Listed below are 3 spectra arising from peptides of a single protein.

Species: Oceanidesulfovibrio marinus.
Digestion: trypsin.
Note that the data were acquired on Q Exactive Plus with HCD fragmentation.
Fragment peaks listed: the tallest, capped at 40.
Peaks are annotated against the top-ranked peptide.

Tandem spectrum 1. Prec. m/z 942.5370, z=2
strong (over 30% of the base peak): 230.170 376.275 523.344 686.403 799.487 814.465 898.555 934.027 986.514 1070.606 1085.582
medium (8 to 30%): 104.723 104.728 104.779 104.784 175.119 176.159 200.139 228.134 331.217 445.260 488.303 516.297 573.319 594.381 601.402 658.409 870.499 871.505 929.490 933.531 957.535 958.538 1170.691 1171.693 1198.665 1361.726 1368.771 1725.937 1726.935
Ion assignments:
- 814.465: y5
- 230.170: cleaved tag
- 1070.606: b9
- 799.487: b6
- 376.275: y1
- 686.403: b5
- 986.514: y7
- 898.555: b7
- 1085.582: y8
- 934.027: p-NH3²⁺
- 523.344: y2
- 933.531: p-H2O²⁺
- 573.319: b4
- 516.297: b3
- 594.381: y3
- 331.217: b1
- 1198.665: y9
- 445.260: b2
- 1368.771: y11
- 658.409: a5
- 488.303: a3
- 929.490: y6
- 1361.726: b12
Assignment: (tmt)-TNAGLIVGDGYAFK(tmt) (firm)

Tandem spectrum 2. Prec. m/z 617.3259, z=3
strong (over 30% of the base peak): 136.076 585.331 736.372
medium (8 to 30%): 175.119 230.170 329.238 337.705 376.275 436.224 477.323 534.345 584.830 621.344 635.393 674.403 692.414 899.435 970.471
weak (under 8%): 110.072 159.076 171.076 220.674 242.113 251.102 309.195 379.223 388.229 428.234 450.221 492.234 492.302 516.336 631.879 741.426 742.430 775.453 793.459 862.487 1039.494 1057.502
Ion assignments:
- 136.076: imm Y
- 736.372: b4
- 899.435: b5
- 534.345: y3
- 376.275: y1
- 230.170: cleaved tag
- 674.403: y5-H2O
- 692.414: y5
- 477.323: y2
- 970.471: b6
- 621.344: b3
- 337.705: y5-H2O²⁺
- 635.393: y4
- 329.238: b1
- 492.302: b2
- 159.076: internal-AS
- 309.195: y4-H2O²⁺
- 1039.494: b7-H2O
- 775.453: y6-H2O
- 516.336: y3-H2O
- 1057.502: b7
- 388.229: y6-H2O²⁺
- 793.459: y6
- 862.487: y7-H2O
Assignment: (tmt)-VYEN(deam)YASTGTGTK(tmt) (firm)

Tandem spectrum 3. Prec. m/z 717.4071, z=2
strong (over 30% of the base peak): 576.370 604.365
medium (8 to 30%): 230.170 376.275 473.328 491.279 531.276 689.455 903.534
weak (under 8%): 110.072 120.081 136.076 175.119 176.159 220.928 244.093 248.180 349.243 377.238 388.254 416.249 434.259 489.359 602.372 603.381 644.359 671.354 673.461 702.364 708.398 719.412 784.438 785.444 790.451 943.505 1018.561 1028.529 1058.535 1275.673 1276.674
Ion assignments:
- 531.276: b2
- 230.170: cleaved tag
- 376.275: y1
- 903.534: y6
- 416.249: b1
- 1018.561: y7
- 1058.535: b7
- 644.359: b3
- 943.505: b6
- 708.398: p-H2O²⁺
- 790.451: y5
- 388.254: a1
- 719.412: y4
Assignment: (tmt)-WN(deam)LALDDK(tmt) (firm)

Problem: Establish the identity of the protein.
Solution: Formate dehydrogenase-N subunit alpha (fdnG, A0ABX6NIA5).

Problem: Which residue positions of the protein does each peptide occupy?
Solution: TNAGLIVGDGYAFK (298-311), WNLALDDK (330-337), VYENYASTGTGTK (382-394).

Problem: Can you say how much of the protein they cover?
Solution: Out of 1012 residues, 35; that is 3%.